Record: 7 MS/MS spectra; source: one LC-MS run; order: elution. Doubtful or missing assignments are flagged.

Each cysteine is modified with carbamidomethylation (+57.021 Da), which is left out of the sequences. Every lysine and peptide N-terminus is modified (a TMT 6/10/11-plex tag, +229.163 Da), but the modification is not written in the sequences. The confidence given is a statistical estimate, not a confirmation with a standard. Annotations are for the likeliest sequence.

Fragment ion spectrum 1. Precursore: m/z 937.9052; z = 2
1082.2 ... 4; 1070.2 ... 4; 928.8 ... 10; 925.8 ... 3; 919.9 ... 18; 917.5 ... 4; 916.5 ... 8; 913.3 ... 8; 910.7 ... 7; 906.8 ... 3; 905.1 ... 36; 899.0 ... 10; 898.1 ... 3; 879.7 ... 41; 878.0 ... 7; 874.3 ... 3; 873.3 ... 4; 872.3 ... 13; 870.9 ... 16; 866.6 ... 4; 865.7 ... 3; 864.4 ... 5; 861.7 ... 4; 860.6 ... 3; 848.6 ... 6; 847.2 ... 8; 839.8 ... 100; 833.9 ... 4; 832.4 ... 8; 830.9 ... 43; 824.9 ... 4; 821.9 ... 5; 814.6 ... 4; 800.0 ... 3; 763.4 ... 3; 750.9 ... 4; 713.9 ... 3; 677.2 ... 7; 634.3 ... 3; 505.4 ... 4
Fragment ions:
ion	m/z
y2 +EK	505.4
y3 +E	634.3
y4 +E	763.4
b5	677.2
y5-H3PO4	832.4
y5-NH3	913.3
parent-H2O^2	928.8
Peptide call: STTSAS(ph)TS(ph)EEEK
Match probability: 0.20
Could also be: S(ph)TTSASTS(ph)EEEK - 0.15; STTS(ph)ASTS(ph)EEEK - 0.10; STTSAST(ph)S(ph)EEEK - 0.10

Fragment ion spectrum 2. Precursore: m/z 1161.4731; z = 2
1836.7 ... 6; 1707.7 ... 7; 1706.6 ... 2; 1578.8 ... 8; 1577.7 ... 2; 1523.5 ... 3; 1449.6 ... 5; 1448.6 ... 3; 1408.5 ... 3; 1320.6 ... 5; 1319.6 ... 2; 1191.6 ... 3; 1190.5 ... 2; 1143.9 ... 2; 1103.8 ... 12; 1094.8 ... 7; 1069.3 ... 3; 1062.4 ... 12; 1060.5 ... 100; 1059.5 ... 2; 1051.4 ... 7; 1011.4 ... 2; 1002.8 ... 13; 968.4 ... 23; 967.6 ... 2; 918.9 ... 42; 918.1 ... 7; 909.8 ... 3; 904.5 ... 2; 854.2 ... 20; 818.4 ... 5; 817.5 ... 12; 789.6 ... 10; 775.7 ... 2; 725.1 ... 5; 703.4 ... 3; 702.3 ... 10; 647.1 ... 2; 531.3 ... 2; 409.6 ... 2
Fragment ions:
ion	m/z
b2 +KD	702.3
b3 +D	817.5
b6 +EDE	1190.5
b7 +E	1319.6
b8 +E	1448.6
b9 +E	1577.7
b10 +E	1706.6
b10^2	854.2
b11^2 +E	918.9
b12^2 +V	968.4
b13^2 +S(ph)	1051.4
y6-H3PO4	647.1
b13-H3PO4^2	1002.8
a3 or b9^2	789.6
b2 M+1	703.4
b3 M+1	818.4
Peptide call: KDDEDEEEEEEVS(ph)DS
Match probability: 0.80
Could also be: KDDEDEEEEEEVSDS(ph) - 0.15
Species: Homo sapiens

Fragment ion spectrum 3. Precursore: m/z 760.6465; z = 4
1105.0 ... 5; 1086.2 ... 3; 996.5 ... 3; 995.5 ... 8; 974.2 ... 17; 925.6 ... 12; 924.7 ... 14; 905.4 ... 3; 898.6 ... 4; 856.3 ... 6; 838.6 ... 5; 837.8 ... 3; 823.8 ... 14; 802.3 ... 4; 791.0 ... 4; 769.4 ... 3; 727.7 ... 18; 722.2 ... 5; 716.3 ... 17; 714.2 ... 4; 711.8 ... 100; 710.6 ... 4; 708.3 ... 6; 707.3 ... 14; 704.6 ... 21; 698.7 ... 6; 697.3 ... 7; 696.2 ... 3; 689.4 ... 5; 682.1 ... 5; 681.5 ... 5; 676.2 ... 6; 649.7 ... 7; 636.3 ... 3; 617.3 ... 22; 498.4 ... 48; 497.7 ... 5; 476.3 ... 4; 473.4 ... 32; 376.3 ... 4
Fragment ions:
ion	m/z
y1 +K	376.3
y2 +P	473.4
y3 +Y	636.3
y15^2	974.2
y4-NH3	716.3
b5-H3PO4^2	498.4
b16-H3PO4^2	1105.0
b18-H3PO4^3	823.8
y15-H3PO4^3 or y14^3	617.3
y6-H2O or b5-H3PO4	995.5
Peptide call: VKPET(ph)PPRQSHSGSIS(ph)PYPK
Match probability: 0.55
Could also be: VKPET(ph)PPRQSHS(ph)GSISPYPK - 0.10; VKPET(ph)PPRQSHSGS(ph)ISPYPK - 0.10

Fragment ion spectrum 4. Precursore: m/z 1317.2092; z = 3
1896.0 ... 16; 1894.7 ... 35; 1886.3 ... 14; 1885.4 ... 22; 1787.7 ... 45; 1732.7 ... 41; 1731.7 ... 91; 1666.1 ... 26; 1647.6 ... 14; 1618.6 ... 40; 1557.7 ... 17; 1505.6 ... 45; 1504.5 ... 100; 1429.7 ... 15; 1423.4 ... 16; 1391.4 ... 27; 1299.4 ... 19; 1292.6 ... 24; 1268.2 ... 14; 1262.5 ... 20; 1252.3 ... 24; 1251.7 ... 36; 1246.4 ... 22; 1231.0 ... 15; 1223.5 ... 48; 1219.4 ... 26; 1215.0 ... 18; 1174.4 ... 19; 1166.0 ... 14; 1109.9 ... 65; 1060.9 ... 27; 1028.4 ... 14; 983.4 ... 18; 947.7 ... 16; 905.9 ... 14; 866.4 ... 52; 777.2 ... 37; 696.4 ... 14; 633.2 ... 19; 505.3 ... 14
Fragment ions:
ion	m/z
y2 +EK	505.3
y3 +Q	633.2
y5 +GS	777.2
y13	1885.4
y15^2 +AV	1028.4
y16^2 +Y	1109.9
y18^2 +NI	1223.5
b8	1262.5
b9 +E	1391.4
b9^2	696.4
b10 +I	1504.5
b11 +N	1618.6
b12^2 +I	866.4
b13 +Y	1894.7
b14^2 +A	983.4
b18^2	1252.3
b27^2	1787.7
y9-H3PO4	1219.4
y9-H2O	1299.4
y16-H3PO4^2	1060.9
y18-H3PO4^2	1174.4
y19-H3PO4^2	1231.0
b19-H3PO4^2	1268.2
y18-NH3^2 or y18-H2O^2	1215.0
b12 or y26^2	1731.7
b10 M+1	1505.6
y13 M+1	1886.3
Peptide call: EEEEEEEEEINIYAVT(ph)EEES(ph)DEEGSQEK
Match probability: 0.50
Could also be: EEEEEEEEEINIYAVT(ph)EEESDEEGS(ph)QEK - 0.20; EEEEEEEEEINIYAVTEEES(ph)DEEGS(ph)QEK - 0.15
Species: Homo sapiens

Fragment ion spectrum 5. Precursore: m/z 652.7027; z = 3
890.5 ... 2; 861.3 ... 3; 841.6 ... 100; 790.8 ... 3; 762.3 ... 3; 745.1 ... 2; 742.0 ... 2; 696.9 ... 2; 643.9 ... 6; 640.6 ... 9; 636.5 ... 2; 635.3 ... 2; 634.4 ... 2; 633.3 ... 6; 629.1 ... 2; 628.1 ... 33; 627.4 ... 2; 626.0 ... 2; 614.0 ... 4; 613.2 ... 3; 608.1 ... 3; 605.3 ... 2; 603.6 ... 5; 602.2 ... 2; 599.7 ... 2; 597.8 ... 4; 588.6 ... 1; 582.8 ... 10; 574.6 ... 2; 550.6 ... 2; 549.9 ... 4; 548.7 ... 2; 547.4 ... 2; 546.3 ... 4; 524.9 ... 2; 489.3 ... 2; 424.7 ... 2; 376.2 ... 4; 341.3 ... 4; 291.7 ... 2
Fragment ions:
ion	m/z
y1 +K	376.2
y3 +GL	546.3
y4 +S	633.3
y6 +QE	890.5
b8^2	597.8
b12^2	790.8
b3-H3PO4^2	291.7
b8-H3PO4^2	548.7
b9-H3PO4^2	613.2
y3 M+1	547.4
y4 M+1	634.4
Peptide call: RLT(ph)VSSLQESGLK
Match probability: 0.75
Could also be: RLTVSS(ph)LQESGLK - 0.15; RLTVS(ph)SLQESGLK - 0.10
Species: Homo sapiens

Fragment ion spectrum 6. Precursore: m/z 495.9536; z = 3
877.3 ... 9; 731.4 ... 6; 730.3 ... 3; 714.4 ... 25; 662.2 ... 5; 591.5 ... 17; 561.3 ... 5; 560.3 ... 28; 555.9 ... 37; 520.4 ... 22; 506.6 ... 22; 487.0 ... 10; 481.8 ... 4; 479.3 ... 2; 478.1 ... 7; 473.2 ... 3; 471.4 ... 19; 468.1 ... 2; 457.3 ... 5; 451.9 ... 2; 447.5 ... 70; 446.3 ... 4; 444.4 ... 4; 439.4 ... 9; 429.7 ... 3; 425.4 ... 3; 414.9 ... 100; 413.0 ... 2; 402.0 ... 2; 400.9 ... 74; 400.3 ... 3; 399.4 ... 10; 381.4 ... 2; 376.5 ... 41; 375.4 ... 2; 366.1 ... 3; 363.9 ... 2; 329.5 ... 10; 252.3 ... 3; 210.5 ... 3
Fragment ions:
ion	m/z
y1 +K	376.5
y2 +A	447.5
y3 +L	560.3
y4^2 +P	329.5
b2 +TL	444.4
b3 +F	591.5
b7^2	520.4
b8^2 +A	555.9
y5-H3PO4^2	363.9
y6-H3PO4^2	399.4
y6-H2O^2	439.4
b5-H3PO4	731.4
b6-H3PO4^2	414.9
b7-H3PO4^2	471.4
y3 M+1	561.3
Peptide call: TLFAS(ph)PLAK
Match probability: 0.99
Could also be: nothing close
Mods: phosphorylation on S5; Matched intensity: 65%; Bond coverage: 6 of 8; Species: Homo sapiens; Stretches of unproven order: T1-L2, A4-S5

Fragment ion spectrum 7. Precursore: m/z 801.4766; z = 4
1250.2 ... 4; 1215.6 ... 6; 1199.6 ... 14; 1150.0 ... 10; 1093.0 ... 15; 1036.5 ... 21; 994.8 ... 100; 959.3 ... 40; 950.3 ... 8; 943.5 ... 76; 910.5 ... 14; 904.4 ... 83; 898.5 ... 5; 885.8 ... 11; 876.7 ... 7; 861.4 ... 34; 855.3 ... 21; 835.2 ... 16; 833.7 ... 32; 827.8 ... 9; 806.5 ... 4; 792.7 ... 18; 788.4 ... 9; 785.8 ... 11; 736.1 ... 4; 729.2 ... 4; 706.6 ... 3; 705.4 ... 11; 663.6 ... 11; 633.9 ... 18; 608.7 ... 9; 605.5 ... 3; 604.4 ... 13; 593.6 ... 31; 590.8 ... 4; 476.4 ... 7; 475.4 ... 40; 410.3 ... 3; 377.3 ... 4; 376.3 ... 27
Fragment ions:
ion	m/z
y1 +K	376.3
y2 +V	475.4
y3 +E	604.4
y4 +T	705.4
y5 +T	806.5
y9	1215.6
y9^2	608.7
y18^3	792.7
b7^2	593.6
b10^2 +PGM	736.1
b11^2 +V	785.8
b12^2 +V	835.2
b13^2 +T	885.8
b14^2 +F	959.3
b15^2 +A	994.8
b17^2 +PV	1093.0
b18^2 +N	1150.0
b19^2 +V	1199.6
b20^2 +T	1250.2
y5-H2O	788.4
b14-H2O^2	950.3
y1 M+1	377.3
y2 M+1	476.4
y3 M+1	605.5
y4 M+1	706.6
Peptide call: VETGVLKPGMVVTFAPVNVTTEVK
Match probability: 0.99
Could also be: nothing close
Mods: only the fixed ones; Matched intensity: 55%; Bond coverage: 15 of 23; Stretches of unproven order: V1-L6, P8-M10, P16-V17

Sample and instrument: The sample under study is from Homo sapiens. The study examines how short (3 h) amino acid withdrawal remodels the phosphoproteome of cytosolic and nuclear fractions of HEK293T cells. Fractionated samples from fed and starved cells were combined by TMT labelling, enriched for phosphopeptides and split into high-pH fractions. Sample conditions: strain: HEK293T; material: cells; extract: phosphopeptide enrichment (Fe-NTA); fraction: 1. Digestion was done with trypsin. Setup: Orbitrap Fusion Lumos, CID. Expect fragment mass errors of up to 0.5 m/z.